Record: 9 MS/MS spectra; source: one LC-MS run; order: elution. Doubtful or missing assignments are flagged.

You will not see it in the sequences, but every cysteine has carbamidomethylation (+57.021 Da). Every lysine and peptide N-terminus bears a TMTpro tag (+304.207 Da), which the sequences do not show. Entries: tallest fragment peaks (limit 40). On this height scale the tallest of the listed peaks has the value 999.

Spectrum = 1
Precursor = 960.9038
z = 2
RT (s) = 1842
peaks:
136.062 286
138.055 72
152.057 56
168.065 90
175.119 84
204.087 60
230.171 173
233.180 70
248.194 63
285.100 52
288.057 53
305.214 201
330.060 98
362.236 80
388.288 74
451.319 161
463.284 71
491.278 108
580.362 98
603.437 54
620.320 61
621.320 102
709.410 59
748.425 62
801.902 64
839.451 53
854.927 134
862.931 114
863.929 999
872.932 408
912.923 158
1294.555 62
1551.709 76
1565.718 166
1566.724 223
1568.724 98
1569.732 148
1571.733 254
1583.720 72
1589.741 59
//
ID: GEES[Phospho]S[Phospho]EEEEK (0.90)
Modifications: phosphorylation on S4 and phosphorylation on S5
Ions assigned: 305.214 [cleaved tag]; 451.319 [y1]; 491.278 [b2]; 580.362 [y2]; 362.236 [b1]; 463.284 [a2]; 620.320 [b3]; 709.410 [y3]

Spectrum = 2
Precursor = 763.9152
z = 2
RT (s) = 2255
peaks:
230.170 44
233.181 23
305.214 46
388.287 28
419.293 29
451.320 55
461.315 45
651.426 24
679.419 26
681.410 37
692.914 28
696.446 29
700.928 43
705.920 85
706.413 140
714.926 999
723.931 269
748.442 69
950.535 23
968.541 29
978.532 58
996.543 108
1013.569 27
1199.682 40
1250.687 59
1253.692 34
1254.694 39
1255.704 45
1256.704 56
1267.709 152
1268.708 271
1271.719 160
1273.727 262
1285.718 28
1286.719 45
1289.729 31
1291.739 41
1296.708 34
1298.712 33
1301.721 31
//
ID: RAFS[Phospho]TEK (0.95)
Modifications: phosphorylation on S4
Ions assigned: 714.926 [parent-H3PO4++]; 748.442 [b4-H3PO4]; 978.532 [b6-H3PO4]; 451.320 [y1]; 305.214 [cleaved tag]; 461.315 [b1]; 681.410 [y3]; 968.541 [y6-H3PO4]; 679.419 [b3]; 651.426 [a3]

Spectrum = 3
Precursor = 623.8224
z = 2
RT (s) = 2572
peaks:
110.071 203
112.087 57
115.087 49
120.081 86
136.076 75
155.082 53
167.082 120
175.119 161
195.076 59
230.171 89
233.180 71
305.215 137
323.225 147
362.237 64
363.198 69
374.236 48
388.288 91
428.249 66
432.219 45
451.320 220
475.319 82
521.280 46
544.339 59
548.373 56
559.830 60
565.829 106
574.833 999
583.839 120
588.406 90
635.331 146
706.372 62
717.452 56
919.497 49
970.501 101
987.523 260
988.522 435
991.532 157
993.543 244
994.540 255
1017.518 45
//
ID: GLLES[Phospho]STR (0.90) or GLLESS[Phospho]TR (0.05)
Modifications: phosphorylation on S5
Ions assigned, taking the likeliest candidate: 574.833 [parent-H3PO4++]; 175.119 [y1]; 305.215 [cleaved tag]; 588.406 [b3]; 475.319 [b2]; 363.198 [y3]; 362.237 [b1]; 112.087 [R-NH3 immonium]; 717.452 [b4]; 432.219 [y4-H3PO4]

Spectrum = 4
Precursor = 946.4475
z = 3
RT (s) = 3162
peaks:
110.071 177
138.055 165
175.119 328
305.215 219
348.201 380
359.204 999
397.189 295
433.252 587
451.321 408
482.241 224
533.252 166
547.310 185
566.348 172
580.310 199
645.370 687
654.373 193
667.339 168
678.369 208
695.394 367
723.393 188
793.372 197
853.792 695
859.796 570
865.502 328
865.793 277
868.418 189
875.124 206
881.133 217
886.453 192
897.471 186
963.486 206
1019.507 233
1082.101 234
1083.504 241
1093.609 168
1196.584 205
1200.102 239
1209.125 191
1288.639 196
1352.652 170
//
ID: AGM[Oxidation]SSNQSISS[Phospho]PVLDAVPRT[Phospho]PSR (0.85) or AGM[Oxidation]SSNQSIS[Phospho]SPVLDAVPRT[Phospho]PSR (0.10)
Modifications: oxidation on M3, phosphorylation on S11 and phosphorylation on T20
Ions assigned, taking the likeliest candidate: 359.204 [y3]; 645.370 [y12-H3PO4++]; 433.252 [y8-H3PO4++]; 348.201 [y6-H3PO4++]; 695.394 [y6-H3PO4]; 175.119 [y1]; 865.502 [y8-H3PO4]; 397.189 [y6++]; 1083.504 [b8]; 1019.507 [b8-CH4SO]; 482.241 [y8++]; 305.215 [cleaved tag]; 963.486 [y8]; 1196.584 [b9]; 580.310 [b3]; 793.372 [y6]; 868.418 [b6]; 547.310 [y10-H3PO4++]; 1352.652 [b11-H3PO4]; 1093.609 [y10-H3PO4]; 667.339 [b4]

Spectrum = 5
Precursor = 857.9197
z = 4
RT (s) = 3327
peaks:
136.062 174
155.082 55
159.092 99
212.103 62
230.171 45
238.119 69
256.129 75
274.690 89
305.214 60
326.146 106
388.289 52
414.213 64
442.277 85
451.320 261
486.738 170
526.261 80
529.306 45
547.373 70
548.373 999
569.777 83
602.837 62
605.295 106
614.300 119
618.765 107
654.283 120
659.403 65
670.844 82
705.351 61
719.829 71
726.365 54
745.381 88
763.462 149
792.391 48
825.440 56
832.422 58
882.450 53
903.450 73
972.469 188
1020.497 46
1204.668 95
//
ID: SHSESAS[Phospho]PSALSSSPNNLSPTGWSQPK (0.90)
Modifications: phosphorylation on S7
Ions assigned: 548.373 [y2]; 451.320 [y1]; 972.469 [b7-H3PO4]; 486.738 [b7-H3PO4++]; 763.462 [y4]; 654.283 [b10-H2O++]; 614.300 [b10-H3PO4++]; 618.765 [b9-H2O++]; 326.146 [internal-PNN]; 159.092 [W immonium]; 1204.668 [y8]; 274.690 [y2++]; 745.381 [b4]; 670.844 [b11-H3PO4++]; 526.261 [internal-PNNLS]; 256.129 [internal-PSA]; 903.450 [b6]; 719.829 [b11++]; 238.119 [internal-PSA-H2O]; 659.403 [y3-NH3]; 212.103 [internal-PN]; 602.837 [y8++]; 305.214 [cleaved tag]; 832.422 [b5]; 1020.497 [b18-H3PO4++]; 529.306 [b2]

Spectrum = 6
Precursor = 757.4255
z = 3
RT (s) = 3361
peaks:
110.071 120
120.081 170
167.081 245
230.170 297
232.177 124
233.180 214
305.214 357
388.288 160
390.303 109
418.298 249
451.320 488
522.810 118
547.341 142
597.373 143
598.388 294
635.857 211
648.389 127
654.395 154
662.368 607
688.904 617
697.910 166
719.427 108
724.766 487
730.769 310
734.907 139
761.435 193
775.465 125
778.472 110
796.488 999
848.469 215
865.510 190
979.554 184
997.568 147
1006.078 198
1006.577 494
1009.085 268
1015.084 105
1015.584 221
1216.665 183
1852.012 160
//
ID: LEDVKNS[Phospho]PTFK (0.99)
Modifications: phosphorylation on S7
Ions assigned: 796.488 [y4]; 688.904 [b7-H3PO4++]; 662.368 [b3]; 451.320 [y1]; 724.766 [parent-H3PO4+++]; 305.214 [cleaved tag]; 598.388 [y2]; 418.298 [b1]; 761.435 [b4]; 865.510 [y5-H3PO4]; 979.554 [y6-H3PO4]; 120.081 [F immonium]; 654.395 [b6++]; 597.373 [b5++]; 547.341 [b2]; 778.472 [y4-H2O]; 390.303 [a1]

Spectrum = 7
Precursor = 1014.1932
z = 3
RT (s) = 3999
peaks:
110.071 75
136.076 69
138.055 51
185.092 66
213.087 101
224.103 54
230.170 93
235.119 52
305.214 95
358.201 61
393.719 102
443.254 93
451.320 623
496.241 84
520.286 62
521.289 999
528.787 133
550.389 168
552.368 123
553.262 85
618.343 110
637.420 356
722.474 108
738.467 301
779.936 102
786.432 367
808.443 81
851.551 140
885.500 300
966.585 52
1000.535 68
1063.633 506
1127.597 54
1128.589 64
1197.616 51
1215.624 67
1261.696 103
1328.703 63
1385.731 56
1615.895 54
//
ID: TDPPAVNGASLGPSIS[Phospho]EPDLTSVK (0.80) or TDPPAVNGASLGPS[Phospho]ISEPDLTSVK (0.20)
Ions assigned, taking the likeliest candidate: 521.289 [b2]; 451.320 [y1]; 1063.633 [y7]; 786.432 [b5]; 637.420 [y3]; 738.467 [y4]; 885.500 [b6]; 550.389 [y2]; 851.551 [y5]; 618.343 [b3]; 1261.696 [y9-H3PO4]; 779.936 [y12-H3PO4++]; 213.087 [internal-DP]; 305.214 [cleaved tag]; 808.443 [y13-H3PO4++]; 185.092 [internal-PS]; 1127.597 [b9]; 1615.895 [y13-H3PO4]; 966.585 [y6]; 1197.616 [b10-NH3]

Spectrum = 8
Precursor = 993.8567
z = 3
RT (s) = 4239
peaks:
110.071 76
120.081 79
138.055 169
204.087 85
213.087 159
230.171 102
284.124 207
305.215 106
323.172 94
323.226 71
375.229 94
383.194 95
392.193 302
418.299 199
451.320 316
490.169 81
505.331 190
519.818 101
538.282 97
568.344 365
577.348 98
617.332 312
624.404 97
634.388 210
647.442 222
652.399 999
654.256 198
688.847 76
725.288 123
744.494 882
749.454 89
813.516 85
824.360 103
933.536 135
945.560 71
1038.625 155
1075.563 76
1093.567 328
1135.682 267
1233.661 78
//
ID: ISFPPSCPDAVVATPPGAS[Phospho]PPVK (0.99)
Modifications: phosphorylation on S19
Ions assigned: 652.399 [b3]; 744.494 [y4]; 568.344 [y9-H3PO4++]; 1093.567 [b7]; 451.320 [y1]; 617.332 [y9++]; 1135.682 [y9-H3PO4]; 647.442 [y3]; 634.388 [b3-H2O]; 284.124 [internal-PDA]; 418.299 [b1]; 654.256 [internal-PPSCPD]; 505.331 [b2]; 213.087 [internal-PD]; 1038.625 [y8-H3PO4]; 933.536 [b6]; 305.215 [cleaved tag]; 519.818 [y8-H3PO4++]; 624.404 [a3]; 383.194 [internal-PDAV]; 323.172 [internal-PPGA]; 749.454 [b4]; 813.516 [y5-H3PO4]; 490.169 [internal-PPGAS[Phospho]]; 120.081 [F immonium]; 1233.661 [y9]; 1075.563 [b7-H2O]

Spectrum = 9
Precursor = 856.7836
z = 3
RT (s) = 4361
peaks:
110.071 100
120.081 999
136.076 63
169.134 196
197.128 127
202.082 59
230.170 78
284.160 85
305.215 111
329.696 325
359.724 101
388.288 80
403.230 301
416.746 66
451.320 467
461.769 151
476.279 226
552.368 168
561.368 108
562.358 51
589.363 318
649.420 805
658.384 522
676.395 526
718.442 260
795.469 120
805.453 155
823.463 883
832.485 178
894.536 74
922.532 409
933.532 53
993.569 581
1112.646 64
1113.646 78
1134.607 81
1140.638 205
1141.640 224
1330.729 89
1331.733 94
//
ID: GNISFVAFPVSNTNS[Phospho]PTK (0.99)
Modifications: phosphorylation on S15
Ions assigned: 120.081 [F immonium]; 823.463 [b5]; 649.420 [y3]; 993.569 [b7]; 676.395 [b4]; 658.384 [b4-H2O]; 451.320 [y1]; 922.532 [b6]; 589.363 [b3]; 718.442 [y4-H3PO4]; 476.279 [b2]; 1141.640 [b8 M+1]; 1140.638 [b8]; 169.134 [internal-PV-CO]; 832.485 [y5-H3PO4]; 552.368 [y2]; 805.453 [b5-H2O]; 197.128 [internal-PV]; 795.469 [a5]; 305.215 [cleaved tag]; 561.368 [a3]; 359.724 [y4-H3PO4++]; 1331.733 [y10-H3PO4 M+1]; 1330.729 [y10-H3PO4]; 284.160 [internal-PVS]; 1134.607 [y8-H3PO4]; 1113.646 [a8 M+1]; 894.536 [a6]; 416.746 [y5-H3PO4++]; 1112.646 [a8]; 202.082 [internal-SN]; 933.532 [y6-H3PO4]

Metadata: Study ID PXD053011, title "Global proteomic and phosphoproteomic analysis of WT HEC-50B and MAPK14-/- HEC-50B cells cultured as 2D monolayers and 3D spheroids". Taxonomy: Homo sapiens. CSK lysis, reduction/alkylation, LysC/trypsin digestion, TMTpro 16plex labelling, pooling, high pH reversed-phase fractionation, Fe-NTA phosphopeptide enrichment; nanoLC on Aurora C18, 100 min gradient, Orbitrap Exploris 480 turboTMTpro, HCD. The sample: strain: HEC-50B; material: cells; time: 12 days culture; extract: phosphopeptides (Fe-NTA enrichment); mixed conditions: wild type and MAPK14 knockout, 2D monolayer and 3D spheroid; fraction: 1. The proteins had been digested by trypsin. Mass spectrometer Orbitrap Exploris 480, fragmentation HCD.